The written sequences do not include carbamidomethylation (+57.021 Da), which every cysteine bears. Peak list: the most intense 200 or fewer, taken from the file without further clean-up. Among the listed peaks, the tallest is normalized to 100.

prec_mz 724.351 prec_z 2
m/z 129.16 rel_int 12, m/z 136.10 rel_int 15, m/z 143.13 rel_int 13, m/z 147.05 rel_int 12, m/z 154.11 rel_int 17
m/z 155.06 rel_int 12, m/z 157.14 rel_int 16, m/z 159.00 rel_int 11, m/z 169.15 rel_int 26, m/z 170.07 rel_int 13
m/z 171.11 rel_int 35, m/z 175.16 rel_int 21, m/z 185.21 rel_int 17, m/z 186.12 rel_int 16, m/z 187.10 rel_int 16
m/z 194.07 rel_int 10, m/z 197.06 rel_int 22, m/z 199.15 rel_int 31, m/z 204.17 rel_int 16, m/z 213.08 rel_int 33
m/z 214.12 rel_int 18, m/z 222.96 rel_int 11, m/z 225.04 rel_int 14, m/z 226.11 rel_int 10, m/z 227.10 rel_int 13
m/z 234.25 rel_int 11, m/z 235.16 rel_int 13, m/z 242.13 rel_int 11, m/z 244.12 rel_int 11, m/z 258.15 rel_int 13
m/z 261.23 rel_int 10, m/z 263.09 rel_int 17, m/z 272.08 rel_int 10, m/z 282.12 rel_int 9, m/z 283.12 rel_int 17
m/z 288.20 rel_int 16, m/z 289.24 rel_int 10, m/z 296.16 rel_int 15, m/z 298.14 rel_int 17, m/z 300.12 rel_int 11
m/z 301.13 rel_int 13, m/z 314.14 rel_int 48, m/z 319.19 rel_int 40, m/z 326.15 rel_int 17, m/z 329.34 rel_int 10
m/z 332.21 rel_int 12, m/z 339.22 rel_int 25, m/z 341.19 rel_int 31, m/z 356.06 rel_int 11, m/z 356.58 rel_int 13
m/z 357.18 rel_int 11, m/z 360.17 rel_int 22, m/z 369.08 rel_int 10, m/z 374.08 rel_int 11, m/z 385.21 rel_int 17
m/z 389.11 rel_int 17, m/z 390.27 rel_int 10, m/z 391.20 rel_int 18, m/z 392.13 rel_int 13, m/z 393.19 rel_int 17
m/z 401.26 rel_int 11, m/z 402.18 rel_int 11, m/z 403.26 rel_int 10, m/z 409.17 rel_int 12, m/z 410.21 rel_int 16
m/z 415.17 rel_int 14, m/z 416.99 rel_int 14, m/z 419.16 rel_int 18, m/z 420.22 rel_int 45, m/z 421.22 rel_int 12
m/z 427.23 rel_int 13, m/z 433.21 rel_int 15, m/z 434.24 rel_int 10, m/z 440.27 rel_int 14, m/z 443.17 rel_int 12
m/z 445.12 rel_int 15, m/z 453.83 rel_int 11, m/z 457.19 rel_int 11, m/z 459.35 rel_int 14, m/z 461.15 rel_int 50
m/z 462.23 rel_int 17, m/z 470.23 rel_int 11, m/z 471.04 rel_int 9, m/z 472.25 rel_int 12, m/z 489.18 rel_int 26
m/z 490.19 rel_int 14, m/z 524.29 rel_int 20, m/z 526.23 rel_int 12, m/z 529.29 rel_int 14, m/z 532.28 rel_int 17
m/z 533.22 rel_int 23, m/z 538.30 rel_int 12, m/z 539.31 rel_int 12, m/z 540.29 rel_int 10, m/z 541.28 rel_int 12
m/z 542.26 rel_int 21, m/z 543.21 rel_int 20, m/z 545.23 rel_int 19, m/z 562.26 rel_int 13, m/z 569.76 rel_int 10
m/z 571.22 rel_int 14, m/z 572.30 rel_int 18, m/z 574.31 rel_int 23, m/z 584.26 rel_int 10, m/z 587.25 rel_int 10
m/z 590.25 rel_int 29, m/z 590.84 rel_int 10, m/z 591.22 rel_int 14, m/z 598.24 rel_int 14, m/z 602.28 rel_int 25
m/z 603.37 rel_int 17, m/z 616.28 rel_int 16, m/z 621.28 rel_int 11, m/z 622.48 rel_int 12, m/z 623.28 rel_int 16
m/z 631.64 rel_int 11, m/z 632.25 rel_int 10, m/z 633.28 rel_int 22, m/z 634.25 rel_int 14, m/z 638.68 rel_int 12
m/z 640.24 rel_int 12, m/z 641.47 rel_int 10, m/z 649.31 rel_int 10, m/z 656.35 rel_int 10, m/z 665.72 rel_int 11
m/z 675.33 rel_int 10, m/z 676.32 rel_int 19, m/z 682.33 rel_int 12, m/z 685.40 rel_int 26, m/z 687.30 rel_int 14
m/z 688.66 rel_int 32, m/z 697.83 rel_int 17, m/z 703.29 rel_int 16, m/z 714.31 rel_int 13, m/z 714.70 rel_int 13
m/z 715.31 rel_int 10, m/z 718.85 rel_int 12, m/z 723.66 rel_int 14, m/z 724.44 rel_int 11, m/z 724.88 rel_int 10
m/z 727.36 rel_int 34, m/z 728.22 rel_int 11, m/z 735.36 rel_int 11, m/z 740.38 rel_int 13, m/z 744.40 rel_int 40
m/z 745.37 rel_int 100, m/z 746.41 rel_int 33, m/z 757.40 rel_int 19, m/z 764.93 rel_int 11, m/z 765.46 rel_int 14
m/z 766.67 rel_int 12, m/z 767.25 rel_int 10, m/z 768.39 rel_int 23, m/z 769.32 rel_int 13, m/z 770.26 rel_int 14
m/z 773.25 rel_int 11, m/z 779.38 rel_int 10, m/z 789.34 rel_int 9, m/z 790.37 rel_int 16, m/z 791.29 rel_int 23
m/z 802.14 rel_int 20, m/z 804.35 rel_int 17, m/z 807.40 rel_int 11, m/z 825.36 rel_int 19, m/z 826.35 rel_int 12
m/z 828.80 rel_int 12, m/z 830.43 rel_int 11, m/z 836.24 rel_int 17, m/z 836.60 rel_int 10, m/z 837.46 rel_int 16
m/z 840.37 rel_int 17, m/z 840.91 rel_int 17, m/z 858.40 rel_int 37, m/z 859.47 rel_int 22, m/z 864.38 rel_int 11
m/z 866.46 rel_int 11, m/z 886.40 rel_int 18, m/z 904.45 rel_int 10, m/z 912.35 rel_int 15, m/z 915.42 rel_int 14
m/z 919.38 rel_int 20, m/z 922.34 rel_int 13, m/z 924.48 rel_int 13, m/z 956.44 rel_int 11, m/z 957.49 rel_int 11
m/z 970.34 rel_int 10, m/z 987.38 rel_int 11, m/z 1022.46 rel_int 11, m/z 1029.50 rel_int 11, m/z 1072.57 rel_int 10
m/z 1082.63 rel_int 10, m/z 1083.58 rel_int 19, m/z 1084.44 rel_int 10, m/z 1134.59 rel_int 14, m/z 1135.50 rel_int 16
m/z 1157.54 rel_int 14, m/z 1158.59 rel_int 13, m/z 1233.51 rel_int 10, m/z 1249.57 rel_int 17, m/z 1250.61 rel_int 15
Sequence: TPDFELPDITN[Deamidated]GK
Certainty: confident, 99%
Modifications: deamidation on N11
Formula: C64H98N14O24
Explained intensity: 22%
From protein: Redoxin (Tery_0234, Q119V2)
Neutral mass: 1446.687 Da
Order not shown by the fragments: T1-P2, P7-D8
Explained peaks: 147.05 [y1+], 171.11 [a2+], 199.15 [b2+], 204.17 [y2+], 296.16 [b3-H2O+], 301.13 [y3-H2O+], 314.14 [b3+], 319.19 [y3+], 420.22 [y4+], 421.22 [y4+ iso1], 433.21 [a4+], 443.17 [b4-H2O+], 461.15 [b4+], 462.23 [b4+ iso1], 533.22 [y5+], 562.26 [a5+], 590.25 [b5+], 703.29 [b6+], 745.37 [y7+], 746.41 [y7+ iso1], 858.40 [y8+], 859.47 [y8+ iso1], 915.42 [b8+], 1134.59 [y10+], 1249.57 [y11+], 1250.61 [y11+ iso1]

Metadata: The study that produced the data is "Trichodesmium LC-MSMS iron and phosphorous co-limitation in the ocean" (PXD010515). Source species: Trichodesmium erythraeum IMS101. Experimental condition: strain: IMS101. Protein digestion was performed with trypsin. Measured on Orbitrap Fusion. The fragment scans are low resolution (about ±0.5 m/z).